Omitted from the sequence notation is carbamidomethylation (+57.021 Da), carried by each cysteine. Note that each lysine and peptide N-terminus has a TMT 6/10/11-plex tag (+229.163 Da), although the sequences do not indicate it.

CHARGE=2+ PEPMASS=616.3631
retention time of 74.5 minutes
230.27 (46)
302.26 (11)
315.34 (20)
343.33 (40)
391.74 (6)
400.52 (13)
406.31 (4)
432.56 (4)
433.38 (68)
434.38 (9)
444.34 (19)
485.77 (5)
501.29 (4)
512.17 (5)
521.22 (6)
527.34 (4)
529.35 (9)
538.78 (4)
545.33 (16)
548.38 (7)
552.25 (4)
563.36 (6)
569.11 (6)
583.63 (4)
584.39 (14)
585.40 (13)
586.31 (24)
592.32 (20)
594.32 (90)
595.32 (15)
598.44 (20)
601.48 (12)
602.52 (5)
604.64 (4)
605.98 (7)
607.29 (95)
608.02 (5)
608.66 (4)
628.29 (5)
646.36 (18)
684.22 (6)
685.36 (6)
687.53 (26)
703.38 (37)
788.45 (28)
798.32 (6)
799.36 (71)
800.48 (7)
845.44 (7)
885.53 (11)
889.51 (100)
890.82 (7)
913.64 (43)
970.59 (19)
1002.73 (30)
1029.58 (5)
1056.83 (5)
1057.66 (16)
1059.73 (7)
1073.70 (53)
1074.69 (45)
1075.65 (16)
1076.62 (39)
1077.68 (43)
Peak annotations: 529.35 = y5 | 586.31 = y6 +G | 687.53 = y7 +T | 788.45 = y8 +T | 889.51 = y9 +T | 343.33 = b1 +L | 444.34 = b2 +T | 545.33 = b3 +T | 646.36 = b4 +T | 703.38 = b5 +G | 800.48 = b6 +P | 913.64 = b7 +L | 970.59 = b8 +G | 1057.66 = b9 +S | 302.26 = y3-NH3 | 527.34 = b3-H2O | 315.34 = a1 | 885.53 = a7 | 607.29 = p-H2O²⁺
Assignment: LTTTGPLGSR - 0.99
Modified residues: only the fixed ones
Theoretical neutral mass: 1230.7135 Da
Precursor mass error: -1.5 ppm
Protein's organism: Paratrimastix pyriformis
Observed mass: 1230.712 Da
Residues the ladder does not order: none

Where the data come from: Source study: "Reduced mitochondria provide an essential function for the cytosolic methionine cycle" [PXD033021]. Sample species: Paratrimastix pyriformis. Sample details: material: cells; tmt channels: differential centrifugation subcellular fractions (LOPIT). The proteins underwent trypsin digestion. The instrument was Orbitrap Fusion, and the fragmentation method was CID. Fragment masses are of low resolution, good to about 0.5 m/z.